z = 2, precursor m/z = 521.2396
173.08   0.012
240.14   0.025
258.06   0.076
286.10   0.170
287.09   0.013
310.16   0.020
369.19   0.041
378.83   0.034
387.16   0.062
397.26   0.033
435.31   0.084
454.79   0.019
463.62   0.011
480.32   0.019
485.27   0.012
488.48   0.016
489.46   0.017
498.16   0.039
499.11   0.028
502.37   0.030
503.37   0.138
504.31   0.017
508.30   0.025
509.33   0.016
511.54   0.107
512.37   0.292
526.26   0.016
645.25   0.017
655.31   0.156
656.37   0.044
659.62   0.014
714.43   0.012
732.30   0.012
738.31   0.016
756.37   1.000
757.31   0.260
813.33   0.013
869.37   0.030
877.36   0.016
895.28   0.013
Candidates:
#1 DGITEESYK, confident
Modified residues: none; Calculated mass: 1040.4662 Da; Error: -1.5 ppm; Matched intensity: 81%; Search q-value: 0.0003; Species: Clostridioides difficile
Identified fragments: 310.16 is y2, 397.26 is y3, 655.31 is y5, 756.37 is y6, 378.83 is y6^2, 869.37 is y7, 435.31 is y7^2, 286.10 is b3, 387.16 is b4, 645.25 is b6, 732.30 is b7, 508.30 is y4-H2O, 369.19 is b4-H2O, 498.16 is b5-H2O, 258.06 is a3, 512.37 is precursor-H2O^2, 656.37 is y5 iso1, 757.31 is y6 iso1

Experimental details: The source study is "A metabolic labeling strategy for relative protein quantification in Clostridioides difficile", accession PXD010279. Sample origin: Clostridioides difficile 630. Recorded for this sample: strain: 630Δerm; material: cells; extract: cytosolic protein fraction; medium: brain heart infusion (BHI) complex medium; time: late exponential phase; internal standard: 15N-labelled cells grown on 15N-CDCM. Cleaved with trypsin. MS2 spectra: CID, acquired on LTQ Orbitrap Velos. Fragment tolerance: 0.5 m/z.